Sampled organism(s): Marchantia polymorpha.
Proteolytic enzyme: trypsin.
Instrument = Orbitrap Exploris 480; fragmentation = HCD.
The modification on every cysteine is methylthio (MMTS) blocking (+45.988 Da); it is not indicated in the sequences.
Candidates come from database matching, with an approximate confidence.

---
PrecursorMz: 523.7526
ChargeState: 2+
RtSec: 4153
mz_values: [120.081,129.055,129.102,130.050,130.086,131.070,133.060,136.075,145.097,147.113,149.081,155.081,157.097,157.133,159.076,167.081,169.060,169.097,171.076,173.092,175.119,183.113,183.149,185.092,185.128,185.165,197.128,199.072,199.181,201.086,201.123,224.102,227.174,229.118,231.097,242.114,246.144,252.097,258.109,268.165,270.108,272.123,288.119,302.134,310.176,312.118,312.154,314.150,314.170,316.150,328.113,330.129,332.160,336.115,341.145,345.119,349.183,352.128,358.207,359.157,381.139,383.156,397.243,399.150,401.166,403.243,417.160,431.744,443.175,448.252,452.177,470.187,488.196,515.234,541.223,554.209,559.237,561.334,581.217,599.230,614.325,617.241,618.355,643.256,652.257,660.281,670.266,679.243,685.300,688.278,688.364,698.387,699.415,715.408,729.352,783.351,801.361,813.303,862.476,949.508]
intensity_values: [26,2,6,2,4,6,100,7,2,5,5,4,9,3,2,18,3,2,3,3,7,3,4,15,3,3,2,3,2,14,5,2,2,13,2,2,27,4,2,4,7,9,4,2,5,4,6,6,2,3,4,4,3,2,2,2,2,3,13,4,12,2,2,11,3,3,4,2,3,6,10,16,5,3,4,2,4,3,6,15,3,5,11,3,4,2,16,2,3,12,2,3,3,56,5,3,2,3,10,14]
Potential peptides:
* EGTEAEAILN (confidence 99%)
Modifications: none | Chemical formula: C43H71N11O19 | Calculated monoisotopic mass: 1045.4928 Da | Precursor error: -2.0 ppm | Matched intensity: 40% | Bond coverage: 7 of 9 | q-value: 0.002 | Protein: NAD-dependent epimerase/dehydratase domain-containing protein (AXG93_3822s1230, A0A176WJZ0) | Protein positions: 179-188 | Species: Marchantia polymorpha | Neutral mass: 1045.491 Da | Order taken from the database: E1-T3
Peak identities:
m/z 133.060: y1
m/z 246.144: y2
m/z 470.187: b5-18
m/z 670.266: b7-18
m/z 599.230: b6-18
m/z 229.118: y2-17
m/z 688.278: b7
m/z 399.150: b4-18
m/z 272.123: int AEA
m/z 270.108: b3-18
m/z 617.241: b6
m/z 488.196: b5
m/z 330.129: int EAE
m/z 417.160: b4
m/z 312.118: int EAE-18
m/z 359.157: int GTEA
m/z 288.119: b3
m/z 783.351: b8-18
m/z 401.166: int EAEA
m/z 515.234: prec-17^2+
m/z 169.060: b2-18
m/z 314.170: int EAI
m/z 159.076: a2
m/z 302.134: int TEA
m/z 660.281: a7
m/z 801.361: b8